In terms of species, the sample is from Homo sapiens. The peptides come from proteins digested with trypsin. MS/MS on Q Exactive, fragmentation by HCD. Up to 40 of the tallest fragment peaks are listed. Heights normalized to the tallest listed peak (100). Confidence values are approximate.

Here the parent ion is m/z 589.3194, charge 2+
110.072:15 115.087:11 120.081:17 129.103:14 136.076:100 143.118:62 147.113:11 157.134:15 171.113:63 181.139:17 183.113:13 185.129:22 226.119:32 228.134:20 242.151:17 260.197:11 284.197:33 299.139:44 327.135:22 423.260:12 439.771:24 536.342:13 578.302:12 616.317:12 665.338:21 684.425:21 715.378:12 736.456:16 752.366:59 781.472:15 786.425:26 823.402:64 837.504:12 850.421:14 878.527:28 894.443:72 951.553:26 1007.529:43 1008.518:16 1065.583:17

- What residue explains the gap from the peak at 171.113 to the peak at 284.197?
  With a residue mass of 113.084, leucine or isoleucine (L/I) matches the gap of 113.084.

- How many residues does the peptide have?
  It has 11 residues.

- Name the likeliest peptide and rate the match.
  AVLAASSSYFR[+6.0201] (99%)

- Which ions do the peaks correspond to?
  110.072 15 ?
115.087 11 ?
120.081 17 imm. F
129.103 14 ?
136.076 100 imm. Y
143.118 62 a2
147.113 11 ?
157.134 15 int LA-CO
171.113 63 b2
181.139 17 y1
183.113 13 ?
185.129 22 int LA
226.119 32 ?
228.134 20 ?
242.151 17 ?
260.197 11 ?
284.197 33 b3
299.139 44 ?
327.135 22 ?
423.260 12 ?
439.771 24 ?
536.342 13 ?
578.302 12 y4
616.317 12 ?
665.338 21 y5
684.425 21 ?
715.378 12 ?
736.456 16 ?
752.366 59 y6
781.472 15 ?
786.425 26 ?
823.402 64 y7
837.504 12 ?
850.421 14 b9
878.527 28 ?
894.443 72 y8
951.553 26 ?
1007.529 43 y9
1008.518 16 ?
1065.583 17 ?

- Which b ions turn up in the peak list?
  b2, b3 and b9.